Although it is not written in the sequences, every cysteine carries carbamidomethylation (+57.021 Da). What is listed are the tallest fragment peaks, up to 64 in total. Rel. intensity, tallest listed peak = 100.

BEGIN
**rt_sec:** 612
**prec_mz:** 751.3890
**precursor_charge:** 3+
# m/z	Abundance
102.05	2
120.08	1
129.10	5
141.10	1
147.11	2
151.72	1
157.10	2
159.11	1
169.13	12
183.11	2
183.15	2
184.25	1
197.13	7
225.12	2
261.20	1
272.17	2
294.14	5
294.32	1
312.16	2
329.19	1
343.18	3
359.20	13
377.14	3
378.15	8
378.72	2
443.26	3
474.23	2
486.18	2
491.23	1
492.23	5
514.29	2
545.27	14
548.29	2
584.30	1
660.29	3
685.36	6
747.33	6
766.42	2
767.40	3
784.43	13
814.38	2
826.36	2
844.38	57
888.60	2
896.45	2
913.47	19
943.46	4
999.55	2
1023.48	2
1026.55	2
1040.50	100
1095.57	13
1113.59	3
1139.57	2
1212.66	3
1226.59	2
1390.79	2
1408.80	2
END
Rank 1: KQSVANGVEISVPVPSDADSPR 0.99
PTMs: none
Mass error: +0.3 ppm
Intensity explained: 87%
Bond coverage: 16 of 21
Measured neutral mass: 2251.145 Da
Annotation:
- 102.05: immonium E
- 120.08: b2-H2O²⁺
- 129.10: internal GV-CO
- 157.10: internal GV
- 169.13: internal VP-CO
- 197.13: internal VP
- 272.17: y2
- 343.18: b7²⁺
- 359.20: y3
- 443.26: b4
- 474.23: y4
- 486.18: internal PSDAD
- 514.29: b5
- 545.27: y5
- 548.29: b11-H2O²⁺
- 660.29: y6
- 685.36: b7
- 747.33: y7
- 766.42: b8-H2O
- 767.40: b8-NH3
- 784.43: b8
- 826.36: y8-H2O
- 844.38: y8
- 896.45: b9-NH3
- 913.47: b9
- 943.46: y9
- 1023.48: y10-NH3
- 1026.55: b10
- 1040.50: y10
- 1095.57: b11-H2O
- 1113.59: b11
- 1139.57: y11
- 1212.66: b12
- 1226.59: y12
- 1390.79: b14-H2O
- 1408.80: b14

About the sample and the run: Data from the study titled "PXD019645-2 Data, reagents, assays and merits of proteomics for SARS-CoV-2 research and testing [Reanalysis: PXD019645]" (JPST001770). The peptides come from proteins digested with trypsin. Measured on Orbitrap Fusion Lumos.